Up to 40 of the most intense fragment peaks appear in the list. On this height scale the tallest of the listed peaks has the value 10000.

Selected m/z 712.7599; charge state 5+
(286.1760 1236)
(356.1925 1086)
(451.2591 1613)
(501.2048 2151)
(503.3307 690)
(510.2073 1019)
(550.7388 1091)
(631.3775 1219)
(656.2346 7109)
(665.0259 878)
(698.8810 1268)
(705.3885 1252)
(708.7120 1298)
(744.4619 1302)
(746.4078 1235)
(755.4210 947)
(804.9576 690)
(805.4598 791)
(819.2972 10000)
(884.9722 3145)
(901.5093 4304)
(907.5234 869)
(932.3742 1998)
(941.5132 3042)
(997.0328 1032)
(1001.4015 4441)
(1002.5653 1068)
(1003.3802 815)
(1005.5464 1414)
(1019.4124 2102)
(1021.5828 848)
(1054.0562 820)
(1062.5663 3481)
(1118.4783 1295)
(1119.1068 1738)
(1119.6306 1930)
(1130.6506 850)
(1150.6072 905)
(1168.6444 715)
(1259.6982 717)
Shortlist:
#1 (+42.01)-M(+15.99)PC(+57.02)AEDYLSVVLNQLC(+57.02)VLHEKTPVSDRVTK [very strong, 99%]
Chemical formula: C153H251N41O50S3
Monoisotopic mass: 3558.7521 Da
Bonds covered: 15 of 29
Source protein: Albumin (ALB, P02768)
Position in protein: 470-499
Taxon: Homo sapiens
Observed mass: 3558.763 Da
Peak identities:
- 901.51: y8
- 1062.57: y18 2+
- 884.97: y15 2+
- 941.51: y16 2+
- 1119.11: y19 2+
- 451.26: y8 2+
- 1005.55: y17 2+
- 708.71: y18 3+
- 698.88: y12 2+
- 705.39: y6
- 286.18: internal SVV
- 746.41: y19 3+
- 356.19: internal LNQ
- 1002.57: y9
- 997.03: y17-NH3 2+
- 755.42: y13 2+
- 1130.65: y10
- 1054.06: y18-NH3 2+
- 805.46: y14 2+ 13C
- 1259.70: y11
- 1168.64: y20 2+
- 503.33: y4
- 804.96: y14 2+

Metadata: Sample: Homo sapiens. The sample: strain: primary adipose-derived stem cells; medium: StemPro E8 serum- and albumin-free medium; time: 24 h preconditioning; method: nanoUPLC C18 reversed phase, Q Exactive Plus, positive mode, label-free. Peptides were produced with trypsin as the protease. The data were collected using HCD fragmentation.